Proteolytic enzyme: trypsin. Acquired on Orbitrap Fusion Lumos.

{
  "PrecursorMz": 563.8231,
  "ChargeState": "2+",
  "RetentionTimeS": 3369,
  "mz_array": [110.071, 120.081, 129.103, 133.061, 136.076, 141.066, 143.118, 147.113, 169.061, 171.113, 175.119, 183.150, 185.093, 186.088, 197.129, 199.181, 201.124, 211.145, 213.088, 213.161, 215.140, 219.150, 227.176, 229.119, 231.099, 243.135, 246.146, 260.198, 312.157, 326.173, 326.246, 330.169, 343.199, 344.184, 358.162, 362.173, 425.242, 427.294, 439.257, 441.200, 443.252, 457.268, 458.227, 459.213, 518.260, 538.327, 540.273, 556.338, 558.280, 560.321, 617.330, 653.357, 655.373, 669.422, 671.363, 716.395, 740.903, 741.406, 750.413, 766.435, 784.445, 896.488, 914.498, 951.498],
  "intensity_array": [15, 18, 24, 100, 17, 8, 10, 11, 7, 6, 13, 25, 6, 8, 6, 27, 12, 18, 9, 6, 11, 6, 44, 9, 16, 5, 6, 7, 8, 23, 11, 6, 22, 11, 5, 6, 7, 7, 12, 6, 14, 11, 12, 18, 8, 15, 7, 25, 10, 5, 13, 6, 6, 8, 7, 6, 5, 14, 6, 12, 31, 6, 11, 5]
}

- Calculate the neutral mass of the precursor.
  1125.632 Da = 2 × (m/z − 1.00728).

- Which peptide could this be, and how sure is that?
  VIITEIDPIN [very strong, 99%]

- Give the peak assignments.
  133.061	y1
784.445	b7
556.338	b5
326.173	y3-NH3
343.199	y3
459.213	internal TEID
538.327	b5-H2O
439.257	internal IDPI
766.435	b7-H2O
458.227	y4
344.184	internal ITE
326.246	b3
457.268	internal IITE
229.119	y2-NH3
669.422	b6
427.294	b4
441.200	y4-NH3
246.146	y2
213.161	b2
358.162	internal EID